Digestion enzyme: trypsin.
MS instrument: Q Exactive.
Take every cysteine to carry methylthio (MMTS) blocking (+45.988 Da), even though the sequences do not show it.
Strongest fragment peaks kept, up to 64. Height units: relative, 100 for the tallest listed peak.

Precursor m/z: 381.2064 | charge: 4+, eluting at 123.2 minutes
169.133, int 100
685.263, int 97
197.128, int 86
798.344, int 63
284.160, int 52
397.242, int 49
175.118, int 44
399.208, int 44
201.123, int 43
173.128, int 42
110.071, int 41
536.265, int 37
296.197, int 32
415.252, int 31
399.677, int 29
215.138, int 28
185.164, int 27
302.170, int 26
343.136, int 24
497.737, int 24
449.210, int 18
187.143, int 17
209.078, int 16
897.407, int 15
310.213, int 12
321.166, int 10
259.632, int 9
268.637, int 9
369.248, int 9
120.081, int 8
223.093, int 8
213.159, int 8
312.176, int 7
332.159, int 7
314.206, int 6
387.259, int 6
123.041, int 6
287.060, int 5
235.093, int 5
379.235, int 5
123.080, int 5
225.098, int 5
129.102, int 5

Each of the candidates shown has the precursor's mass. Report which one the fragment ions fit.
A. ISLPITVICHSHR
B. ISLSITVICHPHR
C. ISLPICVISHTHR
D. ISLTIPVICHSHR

(D)

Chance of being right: 0.99
Fragment assignments:
175.12 y1
312.18 y2
399.21 y3
536.27 y4
268.64 y4^2
685.26 y5
343.14 y5^2
798.34 y6
399.68 y6^2
897.41 y7
449.21 y7^2
497.74 y8^2
332.16 y8^3
201.12 b2
314.21 b3
415.25 b4
259.63 y4-H2O^2
296.20 b3-H2O
397.24 b4-H2O
173.13 a2
387.26 a4
169.13 int PV-CO
185.16 int VI-CO
187.14 int LT-CO
197.13 int PV
213.16 int VI
215.14 int LT
225.10 int HS
284.16 int SLT-H2O
287.06 int CH
302.17 int SLT
310.21 int IPV
110.07 imm(H)